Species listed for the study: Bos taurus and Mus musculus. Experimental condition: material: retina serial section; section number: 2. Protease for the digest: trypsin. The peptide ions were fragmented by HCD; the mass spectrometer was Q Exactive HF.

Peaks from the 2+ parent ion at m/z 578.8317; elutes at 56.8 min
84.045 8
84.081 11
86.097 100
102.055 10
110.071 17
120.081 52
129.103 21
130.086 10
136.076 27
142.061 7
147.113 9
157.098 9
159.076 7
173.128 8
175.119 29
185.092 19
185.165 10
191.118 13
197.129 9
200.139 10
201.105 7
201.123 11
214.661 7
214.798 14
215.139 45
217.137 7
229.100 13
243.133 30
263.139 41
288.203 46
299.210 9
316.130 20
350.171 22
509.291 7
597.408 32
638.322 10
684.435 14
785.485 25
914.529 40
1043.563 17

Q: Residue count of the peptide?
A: 10 residues in total.

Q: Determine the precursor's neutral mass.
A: (m/z − 1.00728) × 2 = 1155.649 Da.

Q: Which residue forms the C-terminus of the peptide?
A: R (arginine).

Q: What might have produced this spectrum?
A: IEETSPIVLR, probability 0.99

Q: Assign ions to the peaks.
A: Imm-E-18 = 84.045, Imm-L/I = 86.097, Imm-E = 102.055, internal SP-28 = 157.098, y1 = 175.119, internal SP = 185.092, a2 = 215.139, b2 = 243.133, y2 = 288.203, y5^2+ = 299.210, y5 = 597.408, y6 = 684.435, y7 = 785.485, y8 = 914.529, y9 = 1043.563

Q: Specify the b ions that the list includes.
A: b2.

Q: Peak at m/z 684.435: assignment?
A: At m/z 684.435 the ion is y6, which denotes the last 6 residues (SPIVLR), charge 1+.

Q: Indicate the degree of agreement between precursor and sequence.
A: The error is -0.9 ppm relative to the theoretical m/z of 578.8322.

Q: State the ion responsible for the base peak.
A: It is Imm-L/I at m/z 86.097: the immonium ion of leucine or isoleucine.